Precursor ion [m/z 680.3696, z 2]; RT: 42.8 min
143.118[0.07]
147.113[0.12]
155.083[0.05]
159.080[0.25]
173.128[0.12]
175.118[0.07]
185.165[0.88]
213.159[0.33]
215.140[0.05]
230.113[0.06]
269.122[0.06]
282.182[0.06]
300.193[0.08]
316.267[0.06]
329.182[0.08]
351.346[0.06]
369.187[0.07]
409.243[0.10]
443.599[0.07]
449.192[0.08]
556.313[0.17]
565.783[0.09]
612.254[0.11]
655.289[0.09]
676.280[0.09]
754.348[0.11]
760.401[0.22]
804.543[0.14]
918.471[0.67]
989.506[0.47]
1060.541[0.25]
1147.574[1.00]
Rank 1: LVSAAGTGFFYVK (0.99)
Mods: none
Theoretical neutral mass: 1358.7234 Da
Precursor mass error: +0.9 ppm
Share of listed intensity explained: 75%
Bonds covered: 8 of 12
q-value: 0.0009
Observed mass: 1358.725 Da
Order taken from the database: L1-V2, G6-T7, G8-F9, Y11-V12
Fragment matches: 147.113 (y1); 185.165 (a2); 213.159 (b2); 230.113 (int SAA); 282.182 (b3-H2O); 300.193 (b3); 329.182 (int VSAA); 409.243 (y3); 556.313 (y4); 565.783 (y11-NH3^2); 760.401 (y6); 918.471 (y8); 989.506 (y9); 1060.541 (y10); 1147.574 (y11)

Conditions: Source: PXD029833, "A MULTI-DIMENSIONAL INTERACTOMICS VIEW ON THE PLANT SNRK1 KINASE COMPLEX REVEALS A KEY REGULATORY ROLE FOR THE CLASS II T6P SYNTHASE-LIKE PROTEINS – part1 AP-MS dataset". In terms of species, the sample is from Arabidopsis thaliana. The peptides result from digestion with trypsin.